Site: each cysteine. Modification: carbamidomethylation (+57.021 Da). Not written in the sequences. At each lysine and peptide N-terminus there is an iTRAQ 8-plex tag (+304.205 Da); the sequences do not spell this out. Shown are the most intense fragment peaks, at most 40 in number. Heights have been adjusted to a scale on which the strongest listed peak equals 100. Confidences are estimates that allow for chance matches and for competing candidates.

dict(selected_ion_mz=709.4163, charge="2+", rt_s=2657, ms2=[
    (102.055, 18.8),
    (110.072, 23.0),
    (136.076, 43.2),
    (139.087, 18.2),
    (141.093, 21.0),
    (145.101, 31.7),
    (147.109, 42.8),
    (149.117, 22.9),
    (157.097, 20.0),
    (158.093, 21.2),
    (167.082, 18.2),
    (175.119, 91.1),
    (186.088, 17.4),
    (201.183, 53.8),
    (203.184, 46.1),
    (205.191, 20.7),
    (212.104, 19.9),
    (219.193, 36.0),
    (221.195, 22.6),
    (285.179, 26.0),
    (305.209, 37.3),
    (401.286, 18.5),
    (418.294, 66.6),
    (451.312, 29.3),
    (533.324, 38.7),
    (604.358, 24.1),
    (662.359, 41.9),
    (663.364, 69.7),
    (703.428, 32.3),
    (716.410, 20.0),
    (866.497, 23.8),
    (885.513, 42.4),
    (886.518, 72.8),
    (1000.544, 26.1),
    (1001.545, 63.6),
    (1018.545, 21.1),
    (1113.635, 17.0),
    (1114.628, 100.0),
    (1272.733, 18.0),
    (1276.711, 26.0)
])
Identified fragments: y1 +R at 175.12; y3 +II at 401.29; y8 at 885.51; y9 +D at 1000.54; b1 +I at 418.29; b2 +D at 533.32; b3 +A at 604.36; b4 +V at 703.43; y1-NH3 at 158.09; E immonium at 102.06
Proposed peptide: IDAVNAEIIR 99%
Modified residues: only the fixed ones; Chemical formula: C55[13C]7H108N17[15N]O19; Monoisotopic mass: 1416.8243 Da; Mass error: -4.4 ppm; Precursor neutral mass: 1416.818 Da; Order not shown by the fragments: N5-E7

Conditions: Sample source (organism): Capra hircus. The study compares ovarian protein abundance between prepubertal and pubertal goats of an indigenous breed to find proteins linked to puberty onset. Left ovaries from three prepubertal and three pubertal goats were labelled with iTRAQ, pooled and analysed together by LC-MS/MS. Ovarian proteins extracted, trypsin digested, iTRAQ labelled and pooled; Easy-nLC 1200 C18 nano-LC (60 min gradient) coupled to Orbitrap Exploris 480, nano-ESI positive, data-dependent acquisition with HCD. Sample details: strain: Anhui white goat; material: ovary; itraq mix: prepubertal and pubertal ovaries. The digesting enzyme was trypsin.